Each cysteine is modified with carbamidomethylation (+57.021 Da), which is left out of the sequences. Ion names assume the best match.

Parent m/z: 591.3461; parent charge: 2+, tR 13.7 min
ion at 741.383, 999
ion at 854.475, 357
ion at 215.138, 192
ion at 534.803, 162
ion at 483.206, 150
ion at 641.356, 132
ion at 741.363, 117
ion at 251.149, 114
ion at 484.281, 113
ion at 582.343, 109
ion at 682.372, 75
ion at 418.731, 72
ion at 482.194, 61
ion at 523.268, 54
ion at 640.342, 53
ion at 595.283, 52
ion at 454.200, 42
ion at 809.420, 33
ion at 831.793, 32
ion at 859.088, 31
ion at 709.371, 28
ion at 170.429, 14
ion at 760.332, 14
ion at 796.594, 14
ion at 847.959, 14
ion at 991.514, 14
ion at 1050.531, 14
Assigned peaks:
mz,ion
640.342,y5
741.383,y6
854.475,y7
484.281,y8^2+
534.803,y9^2+
215.138,b2
418.731,y7-H2O^2+
582.343,prec-H2O^2+
251.149,internal-HI
482.194,internal-TQDH
Candidates, best first:
1) LTLITQDHIK, probability 99%
Chemical formula: C53H92N14O16
Calculated mass: 1180.6816 Da
Mass error: -3.3 ppm
Share of listed intensity explained: 73%

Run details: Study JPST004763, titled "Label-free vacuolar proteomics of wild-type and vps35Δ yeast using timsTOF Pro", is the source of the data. The sample was prepared from Saccharomyces cerevisiae. Sample details: strain: BY4741; material: isolated vacuoles; genotype: wild type; time: stationary phase. The proteins were cleaved with trypsin. The experiment used timsTOF Pro as its mass spectrometer.